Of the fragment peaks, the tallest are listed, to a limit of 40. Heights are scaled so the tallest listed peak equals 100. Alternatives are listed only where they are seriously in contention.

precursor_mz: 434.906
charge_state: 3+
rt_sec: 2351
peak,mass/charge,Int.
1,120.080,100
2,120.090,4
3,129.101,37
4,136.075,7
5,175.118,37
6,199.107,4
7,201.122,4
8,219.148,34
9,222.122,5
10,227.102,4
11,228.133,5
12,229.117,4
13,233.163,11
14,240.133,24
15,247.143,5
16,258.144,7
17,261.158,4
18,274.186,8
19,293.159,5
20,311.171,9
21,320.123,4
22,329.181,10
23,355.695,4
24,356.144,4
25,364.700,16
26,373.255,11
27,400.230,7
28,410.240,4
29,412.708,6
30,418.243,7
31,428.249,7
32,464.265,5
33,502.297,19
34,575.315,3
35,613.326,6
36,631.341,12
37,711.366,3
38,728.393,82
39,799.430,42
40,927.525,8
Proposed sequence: FVEKAPEEVVR 0.99
Modified residues: none; Chemical formula: C59H95N15O18; Monoisotopic mass: 1301.6980 Da; Explained intensity: 82%; Bond coverage: 9 of 10; Neutral mass: 1301.696 Da; Residues the ladder does not order: F1-V2
Ion assignments: 120.080 immonium F; 175.118 y1+; 199.107 internal-PE-CO; 201.122 internal-VE-CO; 219.148 a2+; 227.102 internal-PE; 229.117 internal-VE; 240.133 internal-EK-H2O; 247.143 b2+; 258.144 internal-EK; 274.186 y2+; 311.171 internal-EKA-H2O; 329.181 internal-EKA; 355.695 y6-H2O++; 356.144 internal-PEE; 364.700 y6++; 373.255 y3+; 428.249 internal-VEKA; 464.265 y8++; 502.297 y4+; 575.315 b5+; 613.326 y5-H2O+; 631.341 y5+; 711.366 y6-NH3+; 728.393 y6+; 799.430 y7+; 927.525 y8+

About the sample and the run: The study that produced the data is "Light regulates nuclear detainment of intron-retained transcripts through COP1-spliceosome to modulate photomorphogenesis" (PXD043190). The sample derives from Arabidopsis thaliana. Sample details: genotype: DCS1 overexpression (YFP tag); treatment: immunoprecipitation bait DCS1 (YFP tag). Proteins were cut into peptides with trypsin. The mass spectrometer used was Orbitrap Fusion, with HCD as the fragmentation method.